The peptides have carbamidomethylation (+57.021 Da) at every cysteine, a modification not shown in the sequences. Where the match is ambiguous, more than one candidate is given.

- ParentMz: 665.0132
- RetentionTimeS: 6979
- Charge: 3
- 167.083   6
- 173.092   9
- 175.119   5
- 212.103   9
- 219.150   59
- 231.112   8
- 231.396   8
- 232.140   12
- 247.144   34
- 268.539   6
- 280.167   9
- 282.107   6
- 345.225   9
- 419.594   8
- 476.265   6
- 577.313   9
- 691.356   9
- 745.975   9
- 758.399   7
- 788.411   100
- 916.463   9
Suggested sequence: FVVDPSIFTAQPNTMLGR
P(correct): 0.99
Modified residues: none
Theoretical neutral mass: 1992.0139 Da
Mass error: +1.9 ppm
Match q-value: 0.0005
Precursor neutral mass: 1992.018 Da
Order taken from the database: F1-V2, V3-A10
Labelled peaks: 173.092 = int TA | 175.119 = y1 | 212.103 = int PN | 219.150 = a2 | 232.140 = y2 | 247.144 = b2 | 345.225 = y3 | 476.265 = y4 | 577.313 = y5 | 691.356 = y6 | 788.411 = y7 | 916.463 = y8

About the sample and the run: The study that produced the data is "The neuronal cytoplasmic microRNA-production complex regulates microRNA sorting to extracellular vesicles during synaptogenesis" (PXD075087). Sample: Rattus norvegicus. Digestion was done with trypsin. Instrument used: Q Exactive Plus.